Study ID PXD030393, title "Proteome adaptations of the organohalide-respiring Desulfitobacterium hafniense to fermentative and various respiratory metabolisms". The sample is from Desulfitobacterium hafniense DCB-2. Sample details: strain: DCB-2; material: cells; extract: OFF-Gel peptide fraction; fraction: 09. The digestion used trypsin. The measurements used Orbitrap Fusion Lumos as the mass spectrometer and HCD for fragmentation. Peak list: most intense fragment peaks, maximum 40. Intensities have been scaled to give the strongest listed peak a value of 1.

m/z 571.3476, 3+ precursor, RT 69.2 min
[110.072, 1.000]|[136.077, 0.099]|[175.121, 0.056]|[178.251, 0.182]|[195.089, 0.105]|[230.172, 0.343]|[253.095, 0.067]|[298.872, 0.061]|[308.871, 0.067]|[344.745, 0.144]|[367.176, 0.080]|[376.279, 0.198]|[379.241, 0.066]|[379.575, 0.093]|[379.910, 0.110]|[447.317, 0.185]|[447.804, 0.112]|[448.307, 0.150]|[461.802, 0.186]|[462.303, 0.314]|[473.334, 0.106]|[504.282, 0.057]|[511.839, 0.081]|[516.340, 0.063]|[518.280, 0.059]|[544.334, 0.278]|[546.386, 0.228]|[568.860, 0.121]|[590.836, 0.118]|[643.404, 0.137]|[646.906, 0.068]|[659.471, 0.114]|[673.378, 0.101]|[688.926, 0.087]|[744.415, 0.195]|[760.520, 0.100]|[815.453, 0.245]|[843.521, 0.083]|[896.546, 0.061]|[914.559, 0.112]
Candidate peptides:
#1 (+229.16)-SVQEAAHTIVK(+229.16)A - 99%
Molecular formula: C70[13C]8H132N18[15N]2O22
Precursor mass error: +10.2 ppm
Bond coverage: 8 of 11
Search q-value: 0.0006
Protein match: FMN-binding domain protein (Dhaf_0717, B8FVZ5)
Protein's organism: Desulfitobacterium hafniense
Precursor neutral mass: 1711.021 Da
Cleavage: one end was not made by the enzyme
Annotated peaks: 110.072 -> imm(H) | 230.172 -> cleaved tag | 544.334 -> b3 | 815.453 -> b6 | 546.386 -> y3 | 744.415 -> b5 | 447.317 -> y2 | 659.471 -> y4 | 673.378 -> b4 | 760.520 -> y5 | 516.340 -> a3 | 518.280 -> b8-H2O 2+